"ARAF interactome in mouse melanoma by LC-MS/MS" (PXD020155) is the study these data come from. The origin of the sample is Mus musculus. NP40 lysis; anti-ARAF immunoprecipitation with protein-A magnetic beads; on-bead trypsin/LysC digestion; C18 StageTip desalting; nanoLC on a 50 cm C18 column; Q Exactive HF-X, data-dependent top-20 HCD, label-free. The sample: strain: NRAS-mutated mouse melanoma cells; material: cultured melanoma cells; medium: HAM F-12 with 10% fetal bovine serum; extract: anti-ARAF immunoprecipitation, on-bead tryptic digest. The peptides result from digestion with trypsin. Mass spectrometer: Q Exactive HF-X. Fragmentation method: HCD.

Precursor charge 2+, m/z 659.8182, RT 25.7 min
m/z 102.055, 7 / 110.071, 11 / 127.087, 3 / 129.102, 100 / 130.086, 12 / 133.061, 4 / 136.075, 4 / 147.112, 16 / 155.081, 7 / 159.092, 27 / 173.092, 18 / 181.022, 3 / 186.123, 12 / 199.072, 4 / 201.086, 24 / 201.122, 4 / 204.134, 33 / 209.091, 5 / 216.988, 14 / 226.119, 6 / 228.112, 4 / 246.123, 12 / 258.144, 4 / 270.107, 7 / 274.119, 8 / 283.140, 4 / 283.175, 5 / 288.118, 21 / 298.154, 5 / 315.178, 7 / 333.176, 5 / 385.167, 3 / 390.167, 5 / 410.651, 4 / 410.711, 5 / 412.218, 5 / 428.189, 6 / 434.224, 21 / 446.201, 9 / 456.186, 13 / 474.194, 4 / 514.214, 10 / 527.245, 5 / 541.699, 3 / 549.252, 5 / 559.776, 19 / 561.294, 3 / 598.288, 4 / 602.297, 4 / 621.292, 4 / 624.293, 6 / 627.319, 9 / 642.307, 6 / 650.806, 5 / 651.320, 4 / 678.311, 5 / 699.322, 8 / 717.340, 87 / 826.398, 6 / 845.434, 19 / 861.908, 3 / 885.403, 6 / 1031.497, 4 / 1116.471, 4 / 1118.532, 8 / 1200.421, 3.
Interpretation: AESWKPADTEGK
Confidence in the match: 99%
Lower-ranked matches: none found
Modified residues: none
Molecular formula: C57H87N15O21
Monoisotopic mass: 1317.6201 Da
Matched intensity: 74%
Bonds covered: 10 of 11
From protein: Eukaryotic translation initiation factor 4 gamma 3 (Eif4g3, Q80XI3)
Measured neutral mass: 1317.622 Da
Order taken from the database: P6-A7
What each peak is:
y1-H2O	129.10
y7	717.34
y2	204.13
imm W	159.09
b2	201.09
b3	288.12
y4	434.22
y8	845.43
y10^2+	559.78
a2	173.09
y1	147.11
b4-H2O	456.19
y1-NH3	130.09
int SW-CO	246.12
y2-H2O	186.12
int PADTE	514.21
a4	446.20
y7-H2O	699.32
int SW	274.12
imm E	102.06
b3-H2O	270.11
int WK	315.18
y11^2+	624.29
b8	885.40
p-H2O^2+	650.81
int KPAD	412.22
y5	549.25
y3	333.18
b4	474.19
b5	602.30